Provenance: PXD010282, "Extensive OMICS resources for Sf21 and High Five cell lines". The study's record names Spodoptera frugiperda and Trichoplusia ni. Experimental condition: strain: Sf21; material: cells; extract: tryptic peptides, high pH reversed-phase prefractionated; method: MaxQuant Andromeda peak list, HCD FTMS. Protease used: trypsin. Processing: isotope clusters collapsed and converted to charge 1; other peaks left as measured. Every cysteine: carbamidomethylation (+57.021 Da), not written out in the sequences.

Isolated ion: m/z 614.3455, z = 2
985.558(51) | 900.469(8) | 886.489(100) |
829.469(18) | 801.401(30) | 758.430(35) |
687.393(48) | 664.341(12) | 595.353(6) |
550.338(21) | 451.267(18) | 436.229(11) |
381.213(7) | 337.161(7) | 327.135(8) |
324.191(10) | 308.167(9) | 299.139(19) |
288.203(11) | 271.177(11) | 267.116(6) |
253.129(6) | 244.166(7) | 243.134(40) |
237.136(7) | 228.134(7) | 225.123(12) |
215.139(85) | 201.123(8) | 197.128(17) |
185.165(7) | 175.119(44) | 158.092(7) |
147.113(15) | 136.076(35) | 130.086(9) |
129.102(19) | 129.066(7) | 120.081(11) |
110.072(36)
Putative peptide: ELVGAAHVYLR
Confidence: 99%
Close rivals: none close
Formula: C56H90N16O15
Intensity explained: 75%
Bonds covered: 9 of 10
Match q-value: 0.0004
Neutral mass: 1226.676 Da
Stretches of unproven order: E1-L2
Annotation: y(1)+ 175.119, y(2)+ 288.203, y(3)+ 451.267, y(4)+ 550.338, y(5)+ 687.393, y(6)+ 758.430, y(7)+ 829.469, y(8)+ 886.489, y(9)+ 985.558, b(2)+ 243.134, y(1)-NH3+ 158.092, y(2)-NH3+ 271.177, b(2)-H2O+ 225.123, b(3)-H2O+ 324.191, b(4)-H2O+ 381.213, a(2)+ 215.139, int GA 129.066, int VGA 228.134, int HV 237.136, int GAAH 337.161, immonium H 110.072, immonium Y 136.076